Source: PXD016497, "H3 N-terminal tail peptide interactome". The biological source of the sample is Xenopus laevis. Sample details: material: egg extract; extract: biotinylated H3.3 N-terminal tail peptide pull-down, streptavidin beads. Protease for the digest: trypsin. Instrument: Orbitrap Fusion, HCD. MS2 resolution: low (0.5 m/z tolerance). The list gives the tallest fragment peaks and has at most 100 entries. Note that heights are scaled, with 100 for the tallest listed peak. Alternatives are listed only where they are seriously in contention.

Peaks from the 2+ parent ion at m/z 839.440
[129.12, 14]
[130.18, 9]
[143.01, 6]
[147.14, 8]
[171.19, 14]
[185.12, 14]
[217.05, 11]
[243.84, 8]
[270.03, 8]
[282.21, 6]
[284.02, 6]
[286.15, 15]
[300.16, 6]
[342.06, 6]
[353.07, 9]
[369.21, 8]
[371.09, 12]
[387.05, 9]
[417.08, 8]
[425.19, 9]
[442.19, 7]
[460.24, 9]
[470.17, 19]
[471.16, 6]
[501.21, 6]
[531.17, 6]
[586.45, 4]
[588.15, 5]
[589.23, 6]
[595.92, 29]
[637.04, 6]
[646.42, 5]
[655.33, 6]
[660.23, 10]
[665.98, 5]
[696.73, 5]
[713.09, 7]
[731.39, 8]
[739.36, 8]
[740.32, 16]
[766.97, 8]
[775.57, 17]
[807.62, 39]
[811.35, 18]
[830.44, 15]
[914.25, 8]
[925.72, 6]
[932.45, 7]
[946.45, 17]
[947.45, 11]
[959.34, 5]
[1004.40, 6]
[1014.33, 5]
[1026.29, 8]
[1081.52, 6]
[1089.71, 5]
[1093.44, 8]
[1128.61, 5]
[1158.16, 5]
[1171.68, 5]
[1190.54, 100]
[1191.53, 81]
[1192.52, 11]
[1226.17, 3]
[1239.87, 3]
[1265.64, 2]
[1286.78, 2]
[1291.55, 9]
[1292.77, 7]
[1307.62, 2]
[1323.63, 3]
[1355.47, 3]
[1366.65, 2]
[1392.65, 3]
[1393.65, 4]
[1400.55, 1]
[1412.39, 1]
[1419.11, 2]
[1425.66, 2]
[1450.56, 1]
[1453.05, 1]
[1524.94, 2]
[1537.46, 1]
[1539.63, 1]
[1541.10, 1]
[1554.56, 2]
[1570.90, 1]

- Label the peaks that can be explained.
  y1 +K at 147.14; y4 +VTL at 460.24; y5 +E at 589.23; y6 +A at 660.23; y9 +GTQ at 946.45; y10 +F at 1093.44; y11 +P at 1190.54; y11^2+ at 595.92; y12 +T at 1291.55; y12^2+ at 646.42; y13 +T at 1392.65; y13^2+ at 696.73; b2 +VA at 171.19; b3 +D at 286.15; b4 +T at 387.05; y1-18 at 129.12; y4-18 at 442.19; b4-18 at 369.21; b5-18 at 470.17; b14-18 at 1400.55; a2 at 143.01; p-18^2+ at 830.44; b5-18 isotope at 471.16; y9 isotope at 947.45; y11 isotope at 1191.53

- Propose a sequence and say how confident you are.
  VADTTPFGTQAEVTLK
Match confidence: 99%